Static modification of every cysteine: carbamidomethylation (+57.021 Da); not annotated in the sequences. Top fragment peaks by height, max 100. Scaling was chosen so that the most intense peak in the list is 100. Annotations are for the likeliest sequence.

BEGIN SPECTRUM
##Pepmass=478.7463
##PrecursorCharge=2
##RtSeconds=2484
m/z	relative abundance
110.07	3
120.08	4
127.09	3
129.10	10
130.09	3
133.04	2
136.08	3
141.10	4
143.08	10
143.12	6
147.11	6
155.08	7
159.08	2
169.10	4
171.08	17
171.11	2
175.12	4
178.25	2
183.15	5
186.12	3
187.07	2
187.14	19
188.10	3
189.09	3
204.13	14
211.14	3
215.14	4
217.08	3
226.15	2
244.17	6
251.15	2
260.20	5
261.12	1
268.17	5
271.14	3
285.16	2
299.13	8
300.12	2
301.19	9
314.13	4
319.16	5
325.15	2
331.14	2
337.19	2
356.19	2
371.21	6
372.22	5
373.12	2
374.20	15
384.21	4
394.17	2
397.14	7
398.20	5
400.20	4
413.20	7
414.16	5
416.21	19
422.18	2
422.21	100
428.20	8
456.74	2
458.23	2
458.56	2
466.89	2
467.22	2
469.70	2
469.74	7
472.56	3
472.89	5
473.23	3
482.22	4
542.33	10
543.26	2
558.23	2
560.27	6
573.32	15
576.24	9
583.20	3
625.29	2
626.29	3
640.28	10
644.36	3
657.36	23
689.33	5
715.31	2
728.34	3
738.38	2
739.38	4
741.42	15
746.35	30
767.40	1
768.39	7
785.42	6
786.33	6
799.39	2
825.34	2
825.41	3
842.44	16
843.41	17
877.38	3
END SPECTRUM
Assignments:
147.11: y1 +K
204.13: y2 +G
319.16: y3 +D
416.21: y4 +P
576.24: y5 +C
689.33: y6 +L
746.35: y7 +G
843.41: y8 +P
422.21: y8²⁺
211.14: b2 +IP
268.17: b3 +G
129.10: y1-H2O
130.09: y1-NH3
186.12: y2-H2O
398.20: y4-H2O
558.23: y5-H2O
728.34: y7-H2O
413.20: y8-H2O²⁺
183.15: a2
331.14: int GLC
373.12: int CPD
428.20: int PGLC
640.28: int PGLCPD
133.04: immonium C(cam)
Top hit: IPGLCPDGK
How sure: 99%
Formula: C41H69N11O13S
Monoisotopic mass: 955.4797 Da
Explained intensity: 42%
Taxon: Homo sapiens
Order taken from the database: none

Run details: The sample derives from Homo sapiens. Spatial proteomics of human lumbar intervertebral discs from a young and an aged cadaver, sampling 11 locations (outer and inner annulus fibrosus, nucleus pulposus and transition zone) across three disc levels to build a reference proteome and describe age-related changes. Sample details: material: intervertebral disc; extract: 4M guanidine hydrochloride extract, tryptic peptides; fraction: high pH reversed-phase fraction 2. Protease: trypsin. Spectra from Orbitrap Fusion Lumos, fragmentation method HCD.